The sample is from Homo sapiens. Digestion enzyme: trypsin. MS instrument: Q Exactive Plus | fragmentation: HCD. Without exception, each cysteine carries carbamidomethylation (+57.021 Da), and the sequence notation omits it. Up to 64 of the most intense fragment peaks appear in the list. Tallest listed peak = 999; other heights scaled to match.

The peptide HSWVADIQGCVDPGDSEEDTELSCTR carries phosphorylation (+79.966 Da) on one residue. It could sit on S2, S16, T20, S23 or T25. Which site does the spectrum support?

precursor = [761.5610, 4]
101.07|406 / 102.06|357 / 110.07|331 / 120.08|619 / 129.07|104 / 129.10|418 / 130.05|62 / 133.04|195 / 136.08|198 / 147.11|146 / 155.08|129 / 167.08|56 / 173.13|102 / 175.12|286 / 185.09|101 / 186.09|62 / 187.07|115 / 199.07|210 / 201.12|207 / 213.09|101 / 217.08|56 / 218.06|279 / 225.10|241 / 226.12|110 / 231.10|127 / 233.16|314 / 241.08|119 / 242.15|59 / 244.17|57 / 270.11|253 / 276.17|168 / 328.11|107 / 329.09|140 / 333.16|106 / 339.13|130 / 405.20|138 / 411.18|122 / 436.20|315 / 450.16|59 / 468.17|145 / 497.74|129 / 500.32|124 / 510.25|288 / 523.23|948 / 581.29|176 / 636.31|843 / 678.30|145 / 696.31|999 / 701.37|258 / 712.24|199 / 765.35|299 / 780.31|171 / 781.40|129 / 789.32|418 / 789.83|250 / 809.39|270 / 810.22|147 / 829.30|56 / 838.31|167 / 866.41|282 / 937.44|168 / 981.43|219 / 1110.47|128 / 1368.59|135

S16 is the site: HSWVADIQGCVDPGDS(+79.97)EEDTELSCTR. Fits S16, not T20: y7+ at 866.41, y8+ at 981.43 and y9+ at 1110.47. A modification at S16 accounts for y4+ at 523.23, y5+ at 636.31 and y6+ at 765.35, whereas one at S23 does not. Putting the modification on S16 matches y3+ at 436.20, y4+ at 523.23 and y5+ at 636.31; putting it on T25 does not.

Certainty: 99%
Peak annotations:
101.07,immonium Q
102.06,immonium E
110.07,immonium H
133.04,immonium C(cam)
155.08,int(PG)
173.13,int(LS-CO)
175.12,y1+
185.09,int(DP-CO)
186.09,int(QG)
187.07,int(AD)
199.07,int(DT-H2O)
201.12,int(LS)
213.09,int(DP)
217.08,int(DT)
218.06,int(GC)
225.10,b2+
231.10,int(TE)
242.15,int(IQ)
270.11,int(DPG)
276.17,y2+
405.20,b7++
411.18,b3+
436.20,y3+
497.74,b9++
510.25,b4+
523.23,y4+
581.29,b5+
636.31,y5+
678.30,b6-H2O+
696.31,b6+
765.35,y6+
781.40,a7+
789.32,y14-H3PO4++
809.39,b7+
829.30,y14-H2O++
838.31,y14++
866.41,y7+
981.43,y8+
1110.47,y9+
1368.59,b12+